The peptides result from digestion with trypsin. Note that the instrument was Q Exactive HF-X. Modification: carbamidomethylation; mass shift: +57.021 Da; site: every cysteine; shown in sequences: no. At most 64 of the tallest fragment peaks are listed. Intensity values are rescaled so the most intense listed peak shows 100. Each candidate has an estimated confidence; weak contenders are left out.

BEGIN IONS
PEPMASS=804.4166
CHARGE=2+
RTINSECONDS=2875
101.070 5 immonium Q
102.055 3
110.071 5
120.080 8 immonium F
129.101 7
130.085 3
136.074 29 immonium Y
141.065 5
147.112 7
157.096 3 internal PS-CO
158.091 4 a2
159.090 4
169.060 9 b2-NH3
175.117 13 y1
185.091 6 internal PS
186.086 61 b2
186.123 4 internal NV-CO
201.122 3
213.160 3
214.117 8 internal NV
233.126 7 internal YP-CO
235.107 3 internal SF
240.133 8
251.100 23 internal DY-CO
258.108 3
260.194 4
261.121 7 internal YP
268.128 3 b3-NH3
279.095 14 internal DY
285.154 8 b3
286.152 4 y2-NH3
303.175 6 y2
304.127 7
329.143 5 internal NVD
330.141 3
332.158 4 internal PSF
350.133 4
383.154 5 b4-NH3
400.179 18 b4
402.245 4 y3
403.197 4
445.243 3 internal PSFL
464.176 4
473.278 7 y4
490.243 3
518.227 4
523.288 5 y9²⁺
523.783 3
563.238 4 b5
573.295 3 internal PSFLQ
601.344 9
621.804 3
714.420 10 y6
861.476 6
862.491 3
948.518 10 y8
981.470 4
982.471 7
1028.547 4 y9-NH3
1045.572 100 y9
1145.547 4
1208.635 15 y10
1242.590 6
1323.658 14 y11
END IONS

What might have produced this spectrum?
ANVDYPSFLQAVQR
Probability: 0.99

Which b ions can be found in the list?
b2, b3, b4 and b5.

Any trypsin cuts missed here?
No.

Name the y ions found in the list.
y1, y2, y3, y4, y6, y8, y9, y10 and y11.